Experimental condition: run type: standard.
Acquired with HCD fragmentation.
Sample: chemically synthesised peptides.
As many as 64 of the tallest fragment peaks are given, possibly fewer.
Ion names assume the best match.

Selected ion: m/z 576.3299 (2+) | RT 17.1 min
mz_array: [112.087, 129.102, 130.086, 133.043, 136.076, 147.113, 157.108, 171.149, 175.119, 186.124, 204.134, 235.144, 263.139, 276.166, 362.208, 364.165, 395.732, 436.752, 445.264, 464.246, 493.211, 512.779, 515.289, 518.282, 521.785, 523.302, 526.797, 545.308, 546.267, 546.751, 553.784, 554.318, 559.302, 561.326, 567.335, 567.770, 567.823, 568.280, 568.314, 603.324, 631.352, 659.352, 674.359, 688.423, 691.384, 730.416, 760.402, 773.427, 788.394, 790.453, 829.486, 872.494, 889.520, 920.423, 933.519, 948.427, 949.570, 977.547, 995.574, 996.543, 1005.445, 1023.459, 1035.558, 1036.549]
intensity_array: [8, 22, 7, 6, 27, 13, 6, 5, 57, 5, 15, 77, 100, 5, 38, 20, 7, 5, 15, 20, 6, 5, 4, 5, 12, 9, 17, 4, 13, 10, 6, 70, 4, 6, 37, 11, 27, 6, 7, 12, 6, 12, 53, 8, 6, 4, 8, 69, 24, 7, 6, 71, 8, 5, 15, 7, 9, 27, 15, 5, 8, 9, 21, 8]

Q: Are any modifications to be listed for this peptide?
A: No modifications to list.

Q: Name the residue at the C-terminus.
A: Arginine, written R.

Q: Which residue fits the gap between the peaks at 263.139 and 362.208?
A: Here the gap is 99.069, a match for valine (V) with its residue mass of 99.068.

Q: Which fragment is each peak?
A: [(112.087, "immonium R-17"), (136.076, "immonium Y"), (157.108, "y1-18"), (175.119, "y1"), (235.144, "a2"), (263.139, "b2"), (276.166, "y2"), (362.208, "b3"), (395.732, "y7^2+"), (436.752, "y8-17^2+"), (445.264, "y8^2+"), (464.246, "y4"), (518.282, "y9-17^2+"), (526.797, "y9^2+"), (567.823, "parent-17^2+"), (603.324, "y5-17"), (674.359, "y6-17"), (691.384, "y6"), (773.427, "y7-17"), (790.453, "y7"), (872.494, "y8-17"), (889.520, "y8"), (977.547, "b9"), (1035.558, "y9-17")]

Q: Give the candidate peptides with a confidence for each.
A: VYVVARSTTR
Conf.: 0.99

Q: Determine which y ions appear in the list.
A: y1, y2, y4, y6, y7, y8 and y9.